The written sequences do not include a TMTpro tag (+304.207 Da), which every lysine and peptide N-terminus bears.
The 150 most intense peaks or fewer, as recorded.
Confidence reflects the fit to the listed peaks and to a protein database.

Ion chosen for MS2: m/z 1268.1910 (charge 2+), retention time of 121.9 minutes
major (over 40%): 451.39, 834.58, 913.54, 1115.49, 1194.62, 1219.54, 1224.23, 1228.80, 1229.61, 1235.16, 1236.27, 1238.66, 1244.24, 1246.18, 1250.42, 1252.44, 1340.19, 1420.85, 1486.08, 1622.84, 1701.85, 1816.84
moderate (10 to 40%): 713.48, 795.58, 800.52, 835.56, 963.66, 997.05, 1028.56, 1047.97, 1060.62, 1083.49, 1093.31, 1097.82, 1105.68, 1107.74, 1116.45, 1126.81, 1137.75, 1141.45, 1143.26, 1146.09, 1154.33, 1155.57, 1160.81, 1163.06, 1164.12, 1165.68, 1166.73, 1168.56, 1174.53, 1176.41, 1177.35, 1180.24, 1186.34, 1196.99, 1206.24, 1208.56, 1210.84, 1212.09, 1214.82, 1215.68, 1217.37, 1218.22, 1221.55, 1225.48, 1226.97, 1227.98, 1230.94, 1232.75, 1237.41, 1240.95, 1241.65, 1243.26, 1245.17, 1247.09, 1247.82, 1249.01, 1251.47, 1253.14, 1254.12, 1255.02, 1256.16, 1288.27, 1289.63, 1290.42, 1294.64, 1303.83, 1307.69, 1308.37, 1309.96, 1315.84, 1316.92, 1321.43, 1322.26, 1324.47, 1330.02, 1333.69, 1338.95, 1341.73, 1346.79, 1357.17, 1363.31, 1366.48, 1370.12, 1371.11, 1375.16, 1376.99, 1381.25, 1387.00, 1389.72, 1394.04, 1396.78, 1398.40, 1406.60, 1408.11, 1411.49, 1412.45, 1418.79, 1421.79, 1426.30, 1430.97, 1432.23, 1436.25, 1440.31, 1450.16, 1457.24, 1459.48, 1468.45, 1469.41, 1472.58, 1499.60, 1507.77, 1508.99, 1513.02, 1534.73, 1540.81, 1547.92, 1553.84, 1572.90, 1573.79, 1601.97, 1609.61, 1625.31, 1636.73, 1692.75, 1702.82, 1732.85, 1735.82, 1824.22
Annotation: {"451.39": "y1", "713.48": "y3", "800.52": "y4", "913.54": "y5", "1028.56": "y6", "1115.49": "y7", "1228.80": "y8", "1341.73": "y9", "1486.08": "y11", "1572.90": "y12", "1701.85": "y13", "1816.84": "y14", "834.58": "b5", "963.66": "b6", "1107.74": "b8", "1194.62": "b9", "1307.69": "b10", "1420.85": "b11", "1507.77": "b12", "1622.84": "b13", "1735.82": "b14", "835.56": "b5 M+1", "1116.45": "y7 M+1", "1229.61": "y8 M+1", "1421.79": "b11 M+1", "1573.79": "y12 M+1", "1702.82": "y13 M+1"}
Likeliest peptide: LSTIDESGSILSDISFDK
Match probability: 99%
Next best: none
Mods: only the fixed ones
Calculated mass: 2534.3613 Da
Precursor error: +2.4 ppm
Intensity explained: 24%
Protein: Rac GTPase-activating protein 1 (RACGAP1, Q9H0H5)
Residues the ladder does not order: L1-I4, F16-D17

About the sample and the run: The origin of the sample is Homo sapiens. Experimental condition: strain: HEK293T; material: cultured cells; extract: AHA-labelled newly synthesized proteins, streptavidin enrichment. Digestion of the proteins employed trypsin. Note that the data were acquired on Orbitrap Fusion Lumos with CID fragmentation. Low-resolution MS/MS; allow 0.5 m/z on fragment masses.